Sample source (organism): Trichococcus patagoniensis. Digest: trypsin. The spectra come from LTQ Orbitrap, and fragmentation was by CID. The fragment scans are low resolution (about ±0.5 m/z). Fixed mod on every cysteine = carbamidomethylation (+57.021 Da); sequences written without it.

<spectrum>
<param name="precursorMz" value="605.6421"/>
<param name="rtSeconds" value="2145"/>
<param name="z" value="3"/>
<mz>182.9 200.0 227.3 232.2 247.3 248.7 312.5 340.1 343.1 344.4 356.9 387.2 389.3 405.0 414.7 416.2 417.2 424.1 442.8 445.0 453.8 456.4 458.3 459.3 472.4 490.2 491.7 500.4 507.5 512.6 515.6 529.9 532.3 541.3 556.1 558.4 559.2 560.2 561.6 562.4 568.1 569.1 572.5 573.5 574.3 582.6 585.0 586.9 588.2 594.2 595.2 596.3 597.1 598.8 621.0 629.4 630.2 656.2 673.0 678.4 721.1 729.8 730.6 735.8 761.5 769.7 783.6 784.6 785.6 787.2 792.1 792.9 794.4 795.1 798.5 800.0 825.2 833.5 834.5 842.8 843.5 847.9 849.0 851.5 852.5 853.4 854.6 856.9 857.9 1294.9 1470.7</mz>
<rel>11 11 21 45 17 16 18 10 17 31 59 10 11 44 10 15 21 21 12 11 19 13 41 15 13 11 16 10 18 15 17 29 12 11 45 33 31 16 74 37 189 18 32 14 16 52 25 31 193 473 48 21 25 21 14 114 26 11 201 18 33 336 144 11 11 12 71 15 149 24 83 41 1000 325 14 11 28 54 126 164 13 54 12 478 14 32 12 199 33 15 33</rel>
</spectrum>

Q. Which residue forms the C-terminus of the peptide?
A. R = arginine.

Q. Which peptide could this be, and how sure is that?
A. INENSNDILDAIRDGR, 99%

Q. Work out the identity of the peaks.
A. 232.2: y2; 344.4: y6^2+; 458.3: y8^2+; 572.5: y10^2+; 629.4: y11^2+; 673.0: y12^2+; 729.8: y13^2+; 794.4: y14^2+; 851.5: y15^2+; 568.1: y15^3+; 558.4: b5; 787.2: b7; 792.1: b14^2+; 721.1: y13-H2O^2+; 785.6: y14-H2O^2+ or y7-NH3; 842.8: y15-NH3^2+ or y15-H2O^2+

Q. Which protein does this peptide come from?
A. carbamoyl-phosphate synthase (glutamine-hydrolyzing) (C8U37_1349, A0A2T5I7R2), residues 205 to 220.